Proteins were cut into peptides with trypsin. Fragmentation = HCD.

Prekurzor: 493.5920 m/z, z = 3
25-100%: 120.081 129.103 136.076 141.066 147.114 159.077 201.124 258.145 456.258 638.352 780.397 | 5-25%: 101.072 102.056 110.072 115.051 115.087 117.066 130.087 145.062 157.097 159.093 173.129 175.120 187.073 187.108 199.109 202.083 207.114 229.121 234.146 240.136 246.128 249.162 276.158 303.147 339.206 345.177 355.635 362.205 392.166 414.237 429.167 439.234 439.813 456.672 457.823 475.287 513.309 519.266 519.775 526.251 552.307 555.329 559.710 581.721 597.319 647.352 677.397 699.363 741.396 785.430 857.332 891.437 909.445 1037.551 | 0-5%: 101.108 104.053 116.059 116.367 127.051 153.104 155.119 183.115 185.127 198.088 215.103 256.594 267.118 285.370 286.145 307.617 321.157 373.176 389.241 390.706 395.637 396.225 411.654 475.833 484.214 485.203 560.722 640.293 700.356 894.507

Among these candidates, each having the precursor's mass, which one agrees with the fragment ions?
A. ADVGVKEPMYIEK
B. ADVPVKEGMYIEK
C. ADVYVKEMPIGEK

A = ADVGVKEPMYIEK.

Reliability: 99%
Identified fragments: Imm-K 101.108 | Imm-E 102.056 | Imm-M 104.053 | y1-H2O 129.103 | y1-NH3 130.087 | Imm-Y 136.076 | y1 147.114 | a2 159.077 | b2 187.073 | a3 258.145 | y2 276.158 | b3 286.145 | y3 389.241 | y6++ 390.706 | internal-PMY 392.166 | internal-GVKE 414.237 | y8++ 519.266 | y4 552.307 | y10++ 597.319 | y11-NH3++ 638.352 | b7 699.363 | y6 780.397 | y7-H2O 891.437 | y7 909.445 | y8 1037.551
Likely co-fragmented peptide: GGSFYLQSK (2+), giving b2 115.051 | b3 202.083 | y2 234.146 | y3 362.205 | y4 475.287 | y6 785.430